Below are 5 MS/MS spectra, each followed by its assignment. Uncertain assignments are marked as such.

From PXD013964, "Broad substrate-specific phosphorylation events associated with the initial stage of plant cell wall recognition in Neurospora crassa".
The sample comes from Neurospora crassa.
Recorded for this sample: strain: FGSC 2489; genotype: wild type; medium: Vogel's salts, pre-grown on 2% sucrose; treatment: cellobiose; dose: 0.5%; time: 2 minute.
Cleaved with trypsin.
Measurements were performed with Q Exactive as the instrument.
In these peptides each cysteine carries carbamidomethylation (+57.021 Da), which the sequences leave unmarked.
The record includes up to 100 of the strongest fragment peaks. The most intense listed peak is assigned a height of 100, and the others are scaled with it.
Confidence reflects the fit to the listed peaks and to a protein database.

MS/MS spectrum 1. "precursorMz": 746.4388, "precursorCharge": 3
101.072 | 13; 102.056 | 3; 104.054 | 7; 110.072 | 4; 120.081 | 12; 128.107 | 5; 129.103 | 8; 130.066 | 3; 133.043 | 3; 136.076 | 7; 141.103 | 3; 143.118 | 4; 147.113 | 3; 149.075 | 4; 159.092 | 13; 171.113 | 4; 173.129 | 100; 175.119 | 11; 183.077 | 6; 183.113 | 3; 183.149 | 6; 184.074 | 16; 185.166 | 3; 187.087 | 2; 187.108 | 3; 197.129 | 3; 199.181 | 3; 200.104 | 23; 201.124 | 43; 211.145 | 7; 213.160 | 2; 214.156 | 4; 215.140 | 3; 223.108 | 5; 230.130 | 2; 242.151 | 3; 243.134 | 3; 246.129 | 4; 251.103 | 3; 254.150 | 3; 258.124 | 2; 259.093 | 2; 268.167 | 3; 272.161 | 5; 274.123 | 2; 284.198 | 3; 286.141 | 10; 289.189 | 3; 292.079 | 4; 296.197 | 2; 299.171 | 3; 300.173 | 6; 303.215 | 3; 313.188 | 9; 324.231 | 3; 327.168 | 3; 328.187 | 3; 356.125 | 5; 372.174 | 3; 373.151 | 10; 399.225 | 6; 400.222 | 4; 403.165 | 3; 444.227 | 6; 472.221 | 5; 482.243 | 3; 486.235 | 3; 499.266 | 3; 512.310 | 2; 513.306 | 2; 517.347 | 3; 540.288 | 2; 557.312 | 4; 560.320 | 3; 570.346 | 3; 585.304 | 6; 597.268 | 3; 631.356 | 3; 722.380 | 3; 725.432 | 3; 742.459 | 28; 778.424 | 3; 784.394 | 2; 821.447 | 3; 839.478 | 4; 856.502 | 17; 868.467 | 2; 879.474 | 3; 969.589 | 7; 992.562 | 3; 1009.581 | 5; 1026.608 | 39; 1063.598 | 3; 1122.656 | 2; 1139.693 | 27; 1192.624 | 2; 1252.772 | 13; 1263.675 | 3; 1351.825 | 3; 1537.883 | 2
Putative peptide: TVAQLWADVILGLNPQTIKR at M+1
Confidence: very high
Annotated peaks:
175.119 y1+
303.215 y2+
517.347 y4+
742.459 y6+
856.502 y7+
969.589 y8+
1026.608 y9+
1139.693 y10+
570.346 y10++
1252.772 y11+
201.124 b2+
272.161 b3+
400.222 b4+
513.306 b5+
725.432 y6-NH3+
839.478 y7-NH3+
1009.581 y9-NH3+
1122.656 y10-NH3+
183.113 b2-H2O+
254.150 b3-H2O+
173.129 a2+
143.118 int VA-CO
171.113 int VA
185.166 int VI-CO
197.129 int TI-H2O
200.104 int AQ
213.160 int VI
214.156 int QL-CO
215.140 int TI
230.130 int WA-CO
242.151 int QL
258.124 int WA
284.198 int ILG
286.141 int ADV
299.171 int VAQ
300.173 int LW
313.188 int AQL
327.168 int PQT
328.187 int DVI
373.151 int WAD
399.225 int ADVI
472.221 int WADV
486.235 int LWAD
499.266 int AQLW
101.072 imm. Q
159.092 imm. W

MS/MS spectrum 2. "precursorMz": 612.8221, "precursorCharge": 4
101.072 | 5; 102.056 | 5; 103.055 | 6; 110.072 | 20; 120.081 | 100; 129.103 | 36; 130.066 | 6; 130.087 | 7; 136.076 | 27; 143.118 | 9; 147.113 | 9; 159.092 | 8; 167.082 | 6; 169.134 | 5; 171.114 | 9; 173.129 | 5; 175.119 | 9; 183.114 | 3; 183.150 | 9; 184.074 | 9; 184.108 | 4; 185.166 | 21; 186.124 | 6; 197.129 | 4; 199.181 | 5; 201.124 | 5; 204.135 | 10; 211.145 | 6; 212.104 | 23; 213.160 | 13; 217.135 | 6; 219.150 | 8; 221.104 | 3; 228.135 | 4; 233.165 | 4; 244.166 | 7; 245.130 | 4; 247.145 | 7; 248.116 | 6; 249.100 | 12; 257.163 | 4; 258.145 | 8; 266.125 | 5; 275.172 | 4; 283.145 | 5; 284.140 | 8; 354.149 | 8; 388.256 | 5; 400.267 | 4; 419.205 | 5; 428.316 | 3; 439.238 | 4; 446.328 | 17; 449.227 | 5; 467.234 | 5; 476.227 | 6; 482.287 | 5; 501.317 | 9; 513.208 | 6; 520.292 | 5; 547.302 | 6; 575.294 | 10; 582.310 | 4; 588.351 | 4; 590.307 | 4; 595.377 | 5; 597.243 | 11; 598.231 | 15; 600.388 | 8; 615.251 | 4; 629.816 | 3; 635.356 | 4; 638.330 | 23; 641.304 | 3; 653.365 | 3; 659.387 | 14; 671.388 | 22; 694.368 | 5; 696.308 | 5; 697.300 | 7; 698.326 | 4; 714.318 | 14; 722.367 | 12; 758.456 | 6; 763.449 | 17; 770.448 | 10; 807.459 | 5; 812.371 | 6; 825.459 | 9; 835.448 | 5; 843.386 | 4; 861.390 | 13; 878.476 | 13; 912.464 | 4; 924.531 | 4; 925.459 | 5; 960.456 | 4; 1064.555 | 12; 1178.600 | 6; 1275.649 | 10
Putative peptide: QHFSDVFVLVPNWDYVTRPK at M+1
Confidence: very high
Annotated peaks:
147.113 y1+
244.166 y2+
400.267 y3+
501.317 y4+
600.388 y5+
763.449 y6+
878.476 y7+
1064.555 y8+
1178.600 y9+
1275.649 y10+
638.330 y10++
266.125 b2+
615.251 b5+
714.318 b6+
861.390 b7+
960.456 b8+
129.103 y1-H2O+
130.087 y1-NH3+
629.816 y10-NH3++
248.116 b2-H2O+
249.100 b2-NH3+
597.243 b5-H2O+
598.231 b5-NH3+
696.308 b6-H2O+
697.300 b6-NH3+
843.386 b7-H2O+
101.072 a1+
169.134 int VP-CO
173.129 int VT-CO
183.114 int VT-H2O
184.108 int PN-CO
185.166 int VL-CO
197.129 int VP
201.124 int VT
212.104 int PN
213.160 int VL
219.150 int VF-CO
247.145 int VF
513.208 int PNWD
520.292 int YVTR
110.072 imm. H
120.081 imm. F
136.076 imm. Y
159.092 imm. W

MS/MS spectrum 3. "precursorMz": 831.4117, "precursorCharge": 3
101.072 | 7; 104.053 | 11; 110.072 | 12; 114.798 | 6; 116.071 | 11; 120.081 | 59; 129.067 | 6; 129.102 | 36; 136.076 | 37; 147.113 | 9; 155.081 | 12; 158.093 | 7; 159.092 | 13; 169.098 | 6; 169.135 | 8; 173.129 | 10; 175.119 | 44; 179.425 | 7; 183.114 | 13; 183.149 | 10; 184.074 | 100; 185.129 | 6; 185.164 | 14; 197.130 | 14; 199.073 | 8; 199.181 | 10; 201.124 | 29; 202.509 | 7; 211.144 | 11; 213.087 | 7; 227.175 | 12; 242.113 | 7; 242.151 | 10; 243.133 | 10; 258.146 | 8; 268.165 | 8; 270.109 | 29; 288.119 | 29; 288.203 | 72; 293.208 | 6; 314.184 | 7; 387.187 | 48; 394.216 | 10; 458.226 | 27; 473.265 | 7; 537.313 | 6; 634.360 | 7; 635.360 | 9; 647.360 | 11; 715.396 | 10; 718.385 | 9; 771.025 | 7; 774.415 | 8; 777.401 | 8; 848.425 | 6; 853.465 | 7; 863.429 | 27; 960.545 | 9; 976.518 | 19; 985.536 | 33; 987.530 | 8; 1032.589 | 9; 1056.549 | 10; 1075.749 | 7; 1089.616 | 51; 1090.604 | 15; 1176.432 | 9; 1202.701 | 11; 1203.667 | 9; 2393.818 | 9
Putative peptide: TGQGMDDLEDNILLLSEMLDIR at M+1
Confidence: moderate
Other contenders: TGQ[+0.9840]GMDDLEDNILLLSEMLDIR (very low)
A deamidated peptide is hard to tell from a heavier isotope of the unmodified one.
Annotated peaks (first sequence):
175.119 y1+
288.203 y2+
647.360 y5+
863.429 y7+
976.518 y8+
1089.616 y9+
1202.701 y10+
715.396 y12++
1176.432 b11+
158.093 y1-NH3+
270.109 b3-NH3+
101.072 imm. Q
104.053 imm. M

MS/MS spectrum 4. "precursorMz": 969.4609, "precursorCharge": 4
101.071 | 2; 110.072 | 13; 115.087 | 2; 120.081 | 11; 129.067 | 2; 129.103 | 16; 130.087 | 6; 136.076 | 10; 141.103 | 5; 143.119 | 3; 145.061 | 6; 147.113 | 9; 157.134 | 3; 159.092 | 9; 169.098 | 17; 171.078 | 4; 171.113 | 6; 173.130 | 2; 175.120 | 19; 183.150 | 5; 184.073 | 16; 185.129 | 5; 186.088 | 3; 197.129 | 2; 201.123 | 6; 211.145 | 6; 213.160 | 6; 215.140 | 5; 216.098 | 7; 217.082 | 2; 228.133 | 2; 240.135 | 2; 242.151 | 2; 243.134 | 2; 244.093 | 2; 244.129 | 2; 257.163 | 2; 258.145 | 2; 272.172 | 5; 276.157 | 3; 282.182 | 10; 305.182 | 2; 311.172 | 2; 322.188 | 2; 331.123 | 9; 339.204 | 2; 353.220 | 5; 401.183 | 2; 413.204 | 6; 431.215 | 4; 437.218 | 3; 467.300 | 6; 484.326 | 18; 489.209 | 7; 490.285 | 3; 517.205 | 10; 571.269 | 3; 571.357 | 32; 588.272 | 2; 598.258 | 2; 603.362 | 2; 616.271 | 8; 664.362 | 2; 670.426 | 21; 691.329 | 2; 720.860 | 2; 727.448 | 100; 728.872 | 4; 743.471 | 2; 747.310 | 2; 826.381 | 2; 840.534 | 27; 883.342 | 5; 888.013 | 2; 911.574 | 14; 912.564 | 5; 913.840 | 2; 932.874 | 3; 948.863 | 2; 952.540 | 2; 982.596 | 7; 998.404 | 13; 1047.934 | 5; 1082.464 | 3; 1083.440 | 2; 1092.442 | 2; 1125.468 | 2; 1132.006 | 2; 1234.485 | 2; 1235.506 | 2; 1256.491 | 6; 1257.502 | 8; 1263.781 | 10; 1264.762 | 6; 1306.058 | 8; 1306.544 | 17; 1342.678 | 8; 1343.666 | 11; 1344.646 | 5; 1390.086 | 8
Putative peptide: SGADWVMVDCEHGNIDDAAMHEAVPAIAALGVSPIVR at M+1
Confidence: moderate
Other contenders: SGADWVMVDCEHGN[+0.9840]IDDAAMHEAVPAIAALGVSPIVR (very low)
A deamidated peptide is hard to tell from a heavier isotope of the unmodified one.
Annotated peaks (first sequence):
175.120 y1+
484.326 y4+
571.357 y5+
670.426 y6+
727.448 y7+
840.534 y8+
911.574 y9+
982.596 y10+
1263.781 y13+
145.061 b2+
216.098 b3+
331.123 b4+
517.205 b5+
616.271 b6+
747.310 b7+
1256.491 b23++
1390.086 b26++
257.163 y2-NH3+
467.300 y4-NH3+
598.258 b6-H2O+
489.209 a5+
101.071 int GA-CO
129.067 int GA
141.103 int PA-CO
143.119 int AV-CO
157.134 int AI-CO
169.098 int PA
171.113 int AV
183.150 int PI-CO
185.129 int AI
197.129 int VP
211.145 int PI
213.160 int IV
228.133 int NI
242.151 int ALG
244.093 int GAD
244.129 int GVS
282.182 int PAI
339.204 int AVPA
353.220 int PAIA
401.183 int DWV
437.218 int HEAV
110.072 imm. H
159.092 imm. W

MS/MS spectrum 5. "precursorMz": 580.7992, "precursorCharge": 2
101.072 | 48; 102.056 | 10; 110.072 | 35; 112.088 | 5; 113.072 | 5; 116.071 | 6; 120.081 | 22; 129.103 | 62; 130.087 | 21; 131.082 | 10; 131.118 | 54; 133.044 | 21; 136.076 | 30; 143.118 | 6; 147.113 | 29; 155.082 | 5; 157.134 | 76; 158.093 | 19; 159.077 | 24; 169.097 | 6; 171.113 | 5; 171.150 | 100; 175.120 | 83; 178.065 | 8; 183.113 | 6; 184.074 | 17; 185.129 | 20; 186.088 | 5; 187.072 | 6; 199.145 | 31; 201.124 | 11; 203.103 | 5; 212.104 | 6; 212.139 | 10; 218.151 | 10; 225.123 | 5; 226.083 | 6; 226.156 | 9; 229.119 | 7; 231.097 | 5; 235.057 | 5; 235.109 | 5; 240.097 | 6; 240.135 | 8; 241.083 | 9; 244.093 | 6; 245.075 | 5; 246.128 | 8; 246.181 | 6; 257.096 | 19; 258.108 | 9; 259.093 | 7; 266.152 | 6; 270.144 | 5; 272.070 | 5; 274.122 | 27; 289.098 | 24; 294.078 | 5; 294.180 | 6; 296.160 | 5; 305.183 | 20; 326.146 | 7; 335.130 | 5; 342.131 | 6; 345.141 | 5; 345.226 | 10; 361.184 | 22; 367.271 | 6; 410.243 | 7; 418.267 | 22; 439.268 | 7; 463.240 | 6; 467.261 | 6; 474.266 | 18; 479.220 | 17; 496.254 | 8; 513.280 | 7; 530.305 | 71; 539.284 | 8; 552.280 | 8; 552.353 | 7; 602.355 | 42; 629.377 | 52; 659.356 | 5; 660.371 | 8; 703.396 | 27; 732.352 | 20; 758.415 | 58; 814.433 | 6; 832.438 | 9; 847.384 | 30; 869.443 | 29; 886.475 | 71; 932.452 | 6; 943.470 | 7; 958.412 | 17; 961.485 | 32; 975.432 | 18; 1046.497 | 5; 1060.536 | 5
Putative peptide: LCQEVGQGLR at M+1
Confidence: very high
Annotated peaks:
175.120 y1+
345.226 y3+
530.305 y5+
629.377 y6+
758.415 y7+
886.475 y8+
1046.497 y9+
274.122 b2+
158.093 y1-NH3+
513.280 y5-NH3+
869.443 y8-NH3+
246.128 a2+
101.072 imm. Q
102.056 imm. E
112.088 imm. R-NH3
133.044 imm. C(cam)